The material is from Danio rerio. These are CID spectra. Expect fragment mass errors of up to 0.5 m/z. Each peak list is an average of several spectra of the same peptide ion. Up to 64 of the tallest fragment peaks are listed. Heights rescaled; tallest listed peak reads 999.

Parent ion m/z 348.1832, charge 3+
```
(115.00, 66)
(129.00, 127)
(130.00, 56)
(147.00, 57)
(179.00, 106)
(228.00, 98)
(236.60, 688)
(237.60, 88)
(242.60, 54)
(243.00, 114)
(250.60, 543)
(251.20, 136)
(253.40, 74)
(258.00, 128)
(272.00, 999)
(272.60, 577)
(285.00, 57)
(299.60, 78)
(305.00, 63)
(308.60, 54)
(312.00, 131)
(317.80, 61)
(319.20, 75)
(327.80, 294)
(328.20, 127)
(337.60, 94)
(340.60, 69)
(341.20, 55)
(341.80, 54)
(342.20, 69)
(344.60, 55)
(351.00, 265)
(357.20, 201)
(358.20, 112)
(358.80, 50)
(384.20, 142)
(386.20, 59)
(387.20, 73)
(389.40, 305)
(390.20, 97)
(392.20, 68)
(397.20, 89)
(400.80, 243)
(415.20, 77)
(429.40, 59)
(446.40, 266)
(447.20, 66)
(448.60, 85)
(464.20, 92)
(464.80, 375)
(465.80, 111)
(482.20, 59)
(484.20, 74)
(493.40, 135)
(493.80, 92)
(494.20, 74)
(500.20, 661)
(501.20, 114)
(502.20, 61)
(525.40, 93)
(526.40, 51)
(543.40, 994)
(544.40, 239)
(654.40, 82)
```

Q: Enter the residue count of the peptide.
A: Residue count: 10.

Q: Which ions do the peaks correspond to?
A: 115.00 -> b2 | 250.60 -> b5^2 | 272.00 -> y5^2 | 327.80 -> b7^2 | 384.20 -> b8^2 | 389.40 -> y3 | 390.20 -> y3 isotope | 400.80 -> y7^2 | 446.40 -> y4 | 447.20 -> y4 isotope | 464.80 -> y8^2 | 493.40 -> y9^2 | 500.20 -> b5 | 501.20 -> b5 isotope | 543.40 -> y5 | 544.40 -> y5 isotope | 654.40 -> b7

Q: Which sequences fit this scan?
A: GGKPC[+57.0215]PGLEK
Confidence in the match: 0.99